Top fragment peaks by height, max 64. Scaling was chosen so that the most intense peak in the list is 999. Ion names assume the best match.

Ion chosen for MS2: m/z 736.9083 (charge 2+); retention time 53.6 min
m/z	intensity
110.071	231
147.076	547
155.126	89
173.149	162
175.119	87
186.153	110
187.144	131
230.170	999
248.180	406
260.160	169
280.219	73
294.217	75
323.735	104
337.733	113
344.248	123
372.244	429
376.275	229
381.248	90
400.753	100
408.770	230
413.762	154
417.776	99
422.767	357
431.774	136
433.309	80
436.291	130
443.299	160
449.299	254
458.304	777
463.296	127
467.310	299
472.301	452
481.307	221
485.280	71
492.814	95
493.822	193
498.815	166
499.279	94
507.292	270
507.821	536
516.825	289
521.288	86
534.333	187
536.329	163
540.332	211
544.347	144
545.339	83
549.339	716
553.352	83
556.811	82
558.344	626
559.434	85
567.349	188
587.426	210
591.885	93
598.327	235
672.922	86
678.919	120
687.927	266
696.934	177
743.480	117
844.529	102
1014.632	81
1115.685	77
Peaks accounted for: 147.08 = y1, 230.17 = cleaved tag, 260.16 = y2, 422.77 = b4-H3PO4²⁺, 472.30 = b5-H3PO4²⁺, 507.82 = b6-H3PO4²⁺, 521.29 = b5²⁺, 556.81 = b6²⁺, 558.34 = b7-H3PO4²⁺, 559.43 = a1, 587.43 = b1, 598.33 = b7-H2O²⁺, 743.48 = b3-H3PO4, 844.53 = b4-H3PO4, 1014.63 = b6-H3PO4, 1115.69 = b7-H3PO4
Candidate: (+229.16)-K(+229.16)SS(+79.97)TVATLQ
Certainty: 70%
Other contenders: (+229.16)-K(+229.16)SST(+79.97)VATLQ, probability 25%
Protein match: Mitotic interactor and substrate of PLK1 (MISP, Q8IVT2); Taxon: Homo sapiens; Precursor neutral mass: 1471.802 Da

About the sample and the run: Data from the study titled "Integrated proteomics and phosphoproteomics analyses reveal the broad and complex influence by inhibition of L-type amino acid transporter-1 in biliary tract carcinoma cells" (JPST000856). In terms of species, the sample is from Homo sapiens. Protease for the digest: trypsin. Acquisition was done on Q Exactive.